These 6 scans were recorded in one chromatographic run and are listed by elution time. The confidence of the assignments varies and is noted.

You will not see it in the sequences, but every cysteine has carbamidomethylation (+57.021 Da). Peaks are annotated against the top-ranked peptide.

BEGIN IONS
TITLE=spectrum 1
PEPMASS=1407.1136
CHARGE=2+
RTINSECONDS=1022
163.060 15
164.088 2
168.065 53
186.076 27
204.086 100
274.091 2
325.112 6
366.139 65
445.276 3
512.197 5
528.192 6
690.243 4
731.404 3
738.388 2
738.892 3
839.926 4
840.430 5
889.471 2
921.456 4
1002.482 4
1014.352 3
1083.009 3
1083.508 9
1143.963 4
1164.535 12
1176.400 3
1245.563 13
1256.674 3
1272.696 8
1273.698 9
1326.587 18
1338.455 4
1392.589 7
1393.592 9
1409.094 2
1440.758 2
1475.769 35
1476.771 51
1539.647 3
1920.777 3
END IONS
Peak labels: 204.09 ox HexNAc, 366.14 ox HexHexNAc, 168.07 ox HexNAc-2H2O, 1476.77 Y1 isotope, 1475.77 Y1, 186.08 ox HexNAc-H2O, 1273.70 Y0 isotope, 1272.70 Y0, 528.19 ox Hex2HexNAc, 840.43 Y2²⁺ isotope, 839.93 Y2²⁺, 738.89 Y1²⁺ isotope, 731.40 y(7), 1083.01 Y5²⁺, 445.28 y(4), 738.39 Y1²⁺, 889.47 y(9)
Suggested sequence: VVANGTGTQGQLK with an N-glycan of about 1541 Da, composition not settled
Reliability: fairly high, 90%

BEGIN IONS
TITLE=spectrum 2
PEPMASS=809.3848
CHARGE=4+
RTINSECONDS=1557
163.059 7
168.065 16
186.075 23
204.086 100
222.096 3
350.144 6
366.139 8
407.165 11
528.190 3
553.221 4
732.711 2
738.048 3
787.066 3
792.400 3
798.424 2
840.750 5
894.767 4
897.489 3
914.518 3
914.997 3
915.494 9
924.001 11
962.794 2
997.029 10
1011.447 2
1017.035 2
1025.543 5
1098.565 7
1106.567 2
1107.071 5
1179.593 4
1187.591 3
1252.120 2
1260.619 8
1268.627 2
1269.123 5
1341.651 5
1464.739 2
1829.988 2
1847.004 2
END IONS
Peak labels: -
Suggested sequence: unidentified

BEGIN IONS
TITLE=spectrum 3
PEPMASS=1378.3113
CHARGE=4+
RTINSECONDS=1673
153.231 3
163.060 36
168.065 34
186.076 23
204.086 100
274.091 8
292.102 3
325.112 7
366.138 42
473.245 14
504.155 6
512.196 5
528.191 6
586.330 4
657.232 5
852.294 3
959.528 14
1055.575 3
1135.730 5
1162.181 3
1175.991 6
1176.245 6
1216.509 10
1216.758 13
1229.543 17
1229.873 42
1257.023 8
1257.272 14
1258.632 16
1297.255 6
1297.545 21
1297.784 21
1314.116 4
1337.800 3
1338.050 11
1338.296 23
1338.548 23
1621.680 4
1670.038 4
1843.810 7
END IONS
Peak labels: -
Suggested sequence: no peptide assigned

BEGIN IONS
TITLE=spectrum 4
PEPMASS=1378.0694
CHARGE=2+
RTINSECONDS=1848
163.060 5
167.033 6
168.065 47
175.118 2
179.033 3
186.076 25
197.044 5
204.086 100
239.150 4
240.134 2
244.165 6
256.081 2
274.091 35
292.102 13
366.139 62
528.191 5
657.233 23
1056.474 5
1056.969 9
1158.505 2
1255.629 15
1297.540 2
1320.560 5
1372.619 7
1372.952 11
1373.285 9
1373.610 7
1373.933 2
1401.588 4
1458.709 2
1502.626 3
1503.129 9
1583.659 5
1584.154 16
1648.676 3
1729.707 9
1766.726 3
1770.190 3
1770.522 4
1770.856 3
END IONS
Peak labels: -
Suggested sequence: no confident match

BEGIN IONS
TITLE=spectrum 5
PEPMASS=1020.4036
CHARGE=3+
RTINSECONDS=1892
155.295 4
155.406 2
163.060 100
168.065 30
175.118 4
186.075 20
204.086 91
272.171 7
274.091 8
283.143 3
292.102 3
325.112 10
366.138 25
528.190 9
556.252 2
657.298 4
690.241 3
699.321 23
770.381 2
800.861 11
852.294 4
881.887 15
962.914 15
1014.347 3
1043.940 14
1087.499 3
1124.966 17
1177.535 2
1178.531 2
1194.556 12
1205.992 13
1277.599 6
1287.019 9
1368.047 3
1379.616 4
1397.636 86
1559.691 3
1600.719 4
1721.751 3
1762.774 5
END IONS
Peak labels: 204.09 ox HexNAc, 1397.64 Y1, 168.07 ox HexNAc-2H2O, 366.14 ox HexHexNAc, 699.32 Y1²⁺, 186.08 ox HexNAc-H2O, 962.91 Y4²⁺, 881.89 Y3²⁺, 1043.94 Y5²⁺, 1194.56 Y0, 800.86 Y2²⁺, 528.19 ox Hex2HexNAc, 1762.77 Y3, 1600.72 Y2, 175.12 y(1), 657.30 y(5), 283.14 a(2), 556.25 y(4), 770.38 y(6)
Suggested sequence: YFNLTMSYR carrying about 1865 Da of N-glycan of unsettled composition
Reliability: fairly high, 90%

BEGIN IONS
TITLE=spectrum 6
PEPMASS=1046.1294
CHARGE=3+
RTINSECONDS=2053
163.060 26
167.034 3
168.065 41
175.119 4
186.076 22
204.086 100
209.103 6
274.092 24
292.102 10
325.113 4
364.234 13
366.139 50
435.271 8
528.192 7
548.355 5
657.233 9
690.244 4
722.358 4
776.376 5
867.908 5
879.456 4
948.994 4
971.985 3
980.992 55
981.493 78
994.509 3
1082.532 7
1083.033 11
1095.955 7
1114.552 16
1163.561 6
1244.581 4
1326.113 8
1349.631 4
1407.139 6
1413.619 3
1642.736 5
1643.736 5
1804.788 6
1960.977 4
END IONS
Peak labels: 204.09 ox HexNAc, 981.49 Y1²⁺ isotope, 980.99 Y1²⁺, 366.14 ox HexHexNAc, 168.07 ox HexNAc-2H2O, 186.08 ox HexNAc-H2O, 364.23 b(3), 1083.03 Y2²⁺ isotope, 435.27 b(4), 1082.53 Y2²⁺, 528.19 ox Hex2HexNAc, 209.10 int. HA, 1163.56 Y3²⁺, 548.36 b(5), 879.46 Y0²⁺, 175.12 y(1), 1960.98 Y1, 1244.58 Y4²⁺
Suggested sequence: LLHALGGDDFLGM(ox)LNR carrying about 1378 Da of N-glycan of unsettled composition
Reliability: fairly high, 90%

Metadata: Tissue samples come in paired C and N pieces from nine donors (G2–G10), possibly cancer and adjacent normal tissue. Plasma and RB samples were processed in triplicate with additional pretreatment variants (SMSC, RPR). Proteins digested either in solution (ISD) or by protein aggregation capture (PAC); optional plasma pretreatments coded SMSC and RPR; LC-MS/MS proteomics. Peptides were produced with trypsin as the protease. The method of fragmentation was HCD.